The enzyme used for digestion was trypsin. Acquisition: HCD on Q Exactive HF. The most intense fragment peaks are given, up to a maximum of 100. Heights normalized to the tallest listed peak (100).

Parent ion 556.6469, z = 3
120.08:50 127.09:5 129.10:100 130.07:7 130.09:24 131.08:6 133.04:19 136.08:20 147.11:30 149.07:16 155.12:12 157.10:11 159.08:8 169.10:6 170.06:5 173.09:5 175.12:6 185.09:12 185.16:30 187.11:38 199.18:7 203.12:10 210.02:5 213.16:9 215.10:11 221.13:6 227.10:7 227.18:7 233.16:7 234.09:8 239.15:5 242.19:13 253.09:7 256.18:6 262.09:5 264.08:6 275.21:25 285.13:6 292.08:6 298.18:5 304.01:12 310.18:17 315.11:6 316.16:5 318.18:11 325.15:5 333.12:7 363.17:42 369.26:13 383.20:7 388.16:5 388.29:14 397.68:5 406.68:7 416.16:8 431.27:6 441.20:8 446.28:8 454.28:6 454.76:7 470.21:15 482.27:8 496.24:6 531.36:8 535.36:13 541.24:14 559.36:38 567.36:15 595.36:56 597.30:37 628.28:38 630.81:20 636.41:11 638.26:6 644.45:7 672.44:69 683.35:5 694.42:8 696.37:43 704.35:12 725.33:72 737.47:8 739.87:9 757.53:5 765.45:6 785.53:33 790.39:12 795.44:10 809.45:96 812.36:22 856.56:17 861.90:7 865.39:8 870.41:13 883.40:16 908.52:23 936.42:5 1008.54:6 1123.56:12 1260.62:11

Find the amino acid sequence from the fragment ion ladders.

The precursor sits at m/z 556.6469 with charge 3+, so the neutral mass is 1666.919 Da.

The y series is read from the C-terminus and starts from water plus a proton (19.018):
y1 147.11: +128.09 = K
y2 310.18: +163.07 = Y
y3 470.21: +160.03 = C(+57.02)
y4 541.24: +71.03 = A
y5 628.28: +87.04 = S
y6 725.33: +97.05 = P
y7 812.36: +87.03 = S
y8 883.40: +71.04 = A
Beyond the last y ion, up to the whole peptide (MH+): 784.53 = a stretch that the mass alone does not identify

b ladder, starting at 1.007 for a proton, read from the N-terminus:
b 446.28: +445.27 = a stretch that the mass alone does not identify
b 559.36: +113.08 = L/I
b 672.44: +113.08 = L/I
b 785.53: +113.09 = L/I
b 856.56: +71.03 = A

Result: [gap 445.27]LLLASPSAC[Carbamidomethyl]YK, incomplete where a mass is shown. L is written for L/I.

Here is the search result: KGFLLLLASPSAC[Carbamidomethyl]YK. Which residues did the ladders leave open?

445.27: KGFL, 445.269 by calculation
Whole peptide: calculated 1666.912 Da, measured 1666.919.

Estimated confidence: 99%
Matched peaks: immonium F 120.08, y1-H2O 129.10, y1-NH3 130.09, immonium C(cam) 133.04, immonium Y 136.08, y1 147.11, b2-NH3 169.10, y2 310.18, b3-NH3 316.16, int(GFL) 318.18, y6^2 363.17, y7-H2O^2 397.68, y7^2 406.68, int(PSAC[Carbamidomethyl]) 416.16, int(GFLL) 431.27, b4 446.28, y3 470.21, a5 531.36, y4 541.24, b5 559.36, y5 628.28, a6 644.45, b6 672.44, y6 725.33, a7 757.53, b7 785.53, y7 812.36, b8 856.56, y8-H2O 865.39, y8 883.40
Looks chimeric with: LVRPEVDVMC[Carbamidomethyl]TAFHDNEETFLKK/5 at m/z 556.48, with b2 213.16, y2 275.21, b3 369.26, y3 388.29, y4 535.36, b5 595.36, y5 636.41, b6 694.42, y6 765.45, b7 809.45, b8 908.52, y8 1008.54, y9 1123.56, y10 1260.62